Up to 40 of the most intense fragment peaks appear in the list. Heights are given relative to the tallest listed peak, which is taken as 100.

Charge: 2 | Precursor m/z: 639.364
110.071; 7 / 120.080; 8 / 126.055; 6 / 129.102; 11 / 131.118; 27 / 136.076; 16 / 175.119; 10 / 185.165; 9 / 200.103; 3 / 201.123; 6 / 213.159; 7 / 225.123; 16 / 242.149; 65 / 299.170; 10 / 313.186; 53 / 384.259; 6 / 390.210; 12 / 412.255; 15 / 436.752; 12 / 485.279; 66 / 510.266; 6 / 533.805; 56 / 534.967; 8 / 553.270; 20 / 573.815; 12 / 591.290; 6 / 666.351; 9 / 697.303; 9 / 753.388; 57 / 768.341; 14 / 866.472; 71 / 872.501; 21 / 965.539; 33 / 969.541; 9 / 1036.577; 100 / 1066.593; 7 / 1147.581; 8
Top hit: IQAVLSLYASGR
Estimated probability: 0.99
Modified residues: none
Molecular formula: C57H96N16O17
Cleavages seen: 8 of 11
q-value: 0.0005
Measured neutral mass: 1276.713 Da
Stretches of unproven order: I1-Q2, A9-G11
Explained peaks: {"136.08": "immonium Y", "175.12": "y1", "185.17": "internal VL-28", "200.10": "internal QA", "201.12": "internal LS", "213.16": "internal VL", "225.12": "b2-17", "242.15": "b2", "299.17": "internal QAV", "313.19": "b3", "384.26": "a4", "390.21": "y4", "412.26": "b4", "553.27": "y5", "573.82": "y11-18(2+)", "666.35": "y6", "753.39": "y7", "866.47": "y8", "965.54": "y9", "1036.58": "y10"}

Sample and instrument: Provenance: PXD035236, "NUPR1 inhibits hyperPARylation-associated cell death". Sample from Homo sapiens. Digestion: trypsin. Mass spectrometer: Q Exactive Plus. Fragmentation method: HCD.